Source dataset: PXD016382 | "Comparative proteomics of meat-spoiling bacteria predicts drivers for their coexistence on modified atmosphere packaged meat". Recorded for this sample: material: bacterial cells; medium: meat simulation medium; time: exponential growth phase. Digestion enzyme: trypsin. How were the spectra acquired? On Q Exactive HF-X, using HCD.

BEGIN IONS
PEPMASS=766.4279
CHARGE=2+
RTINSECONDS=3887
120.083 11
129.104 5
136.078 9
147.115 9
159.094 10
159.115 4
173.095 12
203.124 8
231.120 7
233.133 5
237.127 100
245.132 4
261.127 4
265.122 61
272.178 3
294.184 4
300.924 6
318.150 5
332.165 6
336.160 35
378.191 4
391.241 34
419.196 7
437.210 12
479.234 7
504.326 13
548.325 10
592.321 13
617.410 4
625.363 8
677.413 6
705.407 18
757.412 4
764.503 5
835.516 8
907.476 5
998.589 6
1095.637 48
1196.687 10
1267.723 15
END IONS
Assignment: TYATPYAFLLPFK (99%)
Mods: none; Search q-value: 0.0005; Protein: ATP synthase subunit a (atpB, A0A1D2LBR1); Position in protein: 144-156; Observed mass: 1530.841 Da; Specificity: one end was not made by the enzyme
Peak assignments: imm. F at 120.083, y1-H2O at 129.104, imm. Y at 136.078, y1 at 147.115, internal-AT at 173.095, internal-PY-CO at 233.133, a2 at 237.127, internal-PF at 245.132, internal-PY at 261.127, b2 at 265.122, y2 at 294.184, b3-H2O at 318.150, internal-PYA at 332.165, b3 at 336.160, y3 at 391.241, b4-H2O at 419.196, b4 at 437.210, internal-PYAF at 479.234, y4 at 504.326, y9(2+) at 548.325, internal-PYAFL at 592.321, y5 at 617.410, y11-H2O(2+) at 625.363, internal-PYAFLL at 705.407, p-H2O(2+) at 757.412, y7 at 835.516, y8 at 998.589, y9 at 1095.637, y10 at 1196.687, y11 at 1267.723